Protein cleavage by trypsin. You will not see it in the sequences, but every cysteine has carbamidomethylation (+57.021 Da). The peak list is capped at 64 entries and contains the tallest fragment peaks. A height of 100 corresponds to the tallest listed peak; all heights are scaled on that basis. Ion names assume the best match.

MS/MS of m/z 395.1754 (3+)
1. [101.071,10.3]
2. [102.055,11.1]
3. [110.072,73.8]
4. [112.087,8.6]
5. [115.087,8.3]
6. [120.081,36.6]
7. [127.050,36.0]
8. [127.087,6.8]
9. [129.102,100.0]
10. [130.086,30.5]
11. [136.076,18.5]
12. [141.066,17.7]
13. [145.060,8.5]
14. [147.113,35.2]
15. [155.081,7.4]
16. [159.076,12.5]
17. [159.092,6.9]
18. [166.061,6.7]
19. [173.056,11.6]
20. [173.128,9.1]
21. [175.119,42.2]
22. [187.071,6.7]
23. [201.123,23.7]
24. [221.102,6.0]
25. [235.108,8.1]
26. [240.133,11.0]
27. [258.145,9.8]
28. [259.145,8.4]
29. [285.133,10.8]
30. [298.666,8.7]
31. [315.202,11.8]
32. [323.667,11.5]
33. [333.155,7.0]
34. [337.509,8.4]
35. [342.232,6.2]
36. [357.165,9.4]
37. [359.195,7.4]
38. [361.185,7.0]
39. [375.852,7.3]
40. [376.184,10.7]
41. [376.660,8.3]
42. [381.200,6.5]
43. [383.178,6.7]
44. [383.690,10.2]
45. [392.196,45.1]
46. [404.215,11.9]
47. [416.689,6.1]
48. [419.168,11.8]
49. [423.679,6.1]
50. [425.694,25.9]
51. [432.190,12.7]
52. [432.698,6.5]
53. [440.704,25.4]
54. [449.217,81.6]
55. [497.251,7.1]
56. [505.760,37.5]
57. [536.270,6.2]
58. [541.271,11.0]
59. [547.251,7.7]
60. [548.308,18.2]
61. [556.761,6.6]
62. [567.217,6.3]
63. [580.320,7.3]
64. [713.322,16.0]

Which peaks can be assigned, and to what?
147.113 [y1 +K], 404.215 [y4 +GAE], 541.271 [y5 +H], 713.322 [y7 +GD], 357.165 [y7^2], 425.694 [y8^2 +H], 333.155 [y9^3 +F], 187.071 [b2 +AD], 419.168 [b8^2], 129.102 [y1-H2O], 130.086 [y1-NH3], 258.145 [y2-H2O], 416.689 [y8-H2O^2], 159.076 [a2], 102.055 [imm. E], 110.072 [imm. H], 120.081 [imm. F]

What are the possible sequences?
ADFHGDHGAEK [99%]